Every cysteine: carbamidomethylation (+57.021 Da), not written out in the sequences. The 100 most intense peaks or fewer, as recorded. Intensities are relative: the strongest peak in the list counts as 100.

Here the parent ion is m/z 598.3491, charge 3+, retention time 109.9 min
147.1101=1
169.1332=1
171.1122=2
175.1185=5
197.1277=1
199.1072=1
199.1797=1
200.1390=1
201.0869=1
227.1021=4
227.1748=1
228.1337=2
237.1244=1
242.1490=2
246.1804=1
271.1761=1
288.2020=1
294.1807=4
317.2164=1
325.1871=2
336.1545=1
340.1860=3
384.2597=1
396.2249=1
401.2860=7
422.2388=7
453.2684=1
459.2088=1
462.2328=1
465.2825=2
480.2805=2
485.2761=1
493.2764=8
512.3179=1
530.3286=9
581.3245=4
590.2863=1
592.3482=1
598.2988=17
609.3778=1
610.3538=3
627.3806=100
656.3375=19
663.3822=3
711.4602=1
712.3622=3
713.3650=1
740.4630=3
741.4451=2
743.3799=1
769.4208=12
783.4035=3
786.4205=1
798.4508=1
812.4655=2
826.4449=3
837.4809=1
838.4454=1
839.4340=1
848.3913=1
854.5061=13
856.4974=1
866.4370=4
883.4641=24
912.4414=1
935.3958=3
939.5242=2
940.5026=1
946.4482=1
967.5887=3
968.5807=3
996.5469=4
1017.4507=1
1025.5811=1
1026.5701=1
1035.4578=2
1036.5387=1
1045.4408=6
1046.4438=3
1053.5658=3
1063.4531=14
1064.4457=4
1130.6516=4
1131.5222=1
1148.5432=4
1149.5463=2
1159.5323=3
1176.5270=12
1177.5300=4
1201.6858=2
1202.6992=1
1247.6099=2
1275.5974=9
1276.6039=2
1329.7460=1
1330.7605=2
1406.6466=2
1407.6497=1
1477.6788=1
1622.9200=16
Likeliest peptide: GLPPVQAYLNIPEIIR
Certainty: 0.99
Next best: none
Calculated monoisotopic mass: 1792.0247 Da | Explained intensity: 58% | Backbone bonds with an ion: 12 of 15 | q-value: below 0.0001 | Protein match: Biotin carboxylation domain-containing protein (g.39768, A0A1B6FNR2) | Precursor neutral mass: 1792.025 Da | Order not fixed by the main ion series: G1-L2, P3-V5
Peak labels: 169.1332 -> internal PV-CO, 171.1122 -> b(2), 175.1185 -> y(1), 197.1277 -> internal PV, 199.1072 -> internal PE-CO, 199.1797 -> internal II-CO, 200.1390 -> internal VQ-CO, 227.1021 -> internal PE, 227.1748 -> internal II, 228.1337 -> internal VQ, 271.1761 -> y(2)-NH3, 288.2020 -> y(2), 294.1807 -> internal PPV, 325.1871 -> internal PVQ, 340.1860 -> internal IPE, 384.2597 -> y(3)-NH3, 396.2249 -> internal PVQA, 401.2860 -> y(3), 422.2388 -> internal PPVQ, 453.2684 -> internal IPEI, 462.2328 -> internal VQAY, 493.2764 -> internal PPVQA, 512.3179 -> y(4)-H2O, 530.3286 -> y(4), 592.3482 -> b(6), 610.3538 -> y(5)-NH3, 627.3806 -> y(5), 656.3375 -> internal PPVQAY, 663.3822 -> b(7), 740.4630 -> y(6), 798.4508 -> a(8), 826.4449 -> b(8), 837.4809 -> y(7)-NH3, 854.5061 -> y(7), 939.5242 -> b(9), 967.5887 -> y(8), 1025.5811 -> a(10), 1036.5387 -> b(10)-NH3, 1053.5658 -> b(10), 1130.6516 -> y(9), 1201.6858 -> y(10), 1202.6992 -> y(10) iso1, 1329.7460 -> y(11), 1330.7605 -> y(11) iso1, 1622.9200 -> y(14)
Another precursor seems to contribute: TEHTQNHSQIVMAEAMTYAVK (4+, m/z 598.04): 246.1804 -> y(2), 317.2164 -> y(3), 480.2805 -> y(4), 581.3245 -> y(5), 712.3622 -> y(6), 783.4035 -> y(7), 912.4414 -> y(8), 935.3958 -> b(8), 1063.4531 -> b(9), 1176.5270 -> b(10), 1275.5974 -> b(11), 1406.6466 -> b(12), 1477.6788 -> b(13)

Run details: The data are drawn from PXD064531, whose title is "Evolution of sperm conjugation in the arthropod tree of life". Conditions of this sample: organism: Cuerna striata; material: spermatostyles (pooled from several males); extract: SDS-PAGE gel slice, in-gel tryptic digest; fraction: gel slice 2. The proteins were cleaved with trypsin. Which instrument? Orbitrap Fusion Lumos.